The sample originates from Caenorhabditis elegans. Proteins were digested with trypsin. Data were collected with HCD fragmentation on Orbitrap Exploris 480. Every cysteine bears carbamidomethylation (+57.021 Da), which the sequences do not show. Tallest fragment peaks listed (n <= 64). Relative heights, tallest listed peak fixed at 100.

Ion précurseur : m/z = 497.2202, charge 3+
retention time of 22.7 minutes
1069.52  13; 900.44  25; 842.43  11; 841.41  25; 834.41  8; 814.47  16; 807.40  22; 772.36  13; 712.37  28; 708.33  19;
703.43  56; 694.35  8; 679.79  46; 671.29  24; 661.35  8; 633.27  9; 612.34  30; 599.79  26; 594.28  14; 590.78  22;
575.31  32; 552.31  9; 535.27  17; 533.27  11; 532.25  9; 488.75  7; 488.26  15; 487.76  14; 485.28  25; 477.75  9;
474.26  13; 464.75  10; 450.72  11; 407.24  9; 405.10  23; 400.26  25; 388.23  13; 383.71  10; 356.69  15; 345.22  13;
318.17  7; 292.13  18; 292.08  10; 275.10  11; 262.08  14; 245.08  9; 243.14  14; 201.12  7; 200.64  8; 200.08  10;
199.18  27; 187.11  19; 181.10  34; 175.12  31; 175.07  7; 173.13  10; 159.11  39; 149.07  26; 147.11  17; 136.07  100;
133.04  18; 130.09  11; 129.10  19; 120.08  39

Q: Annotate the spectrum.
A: y1 (175.12), y3 (345.22), y4 (474.26), y5 (575.31), y6 (712.37), y6 2+ (356.69), y7 (841.41), y8 2+ (477.75), y9 (1069.52), y9 2+ (535.27), y10 2+ (599.79), y11 2+ (679.79), b2 (292.08), y6-H2O (694.35), y10-H2O 2+ (590.78), y11-NH3 2+ (671.29), int CED (405.10), immonium C(cam) (133.04)

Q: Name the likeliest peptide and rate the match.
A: MCEDIEHTEGLR
ID confidence: 99%

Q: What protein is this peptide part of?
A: Serine/threonine-protein phosphatase 4 regulatory subunit 3-like central domain-containing protein (smk-1, H2KYN6), residues 354 to 365.

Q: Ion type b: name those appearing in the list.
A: b2.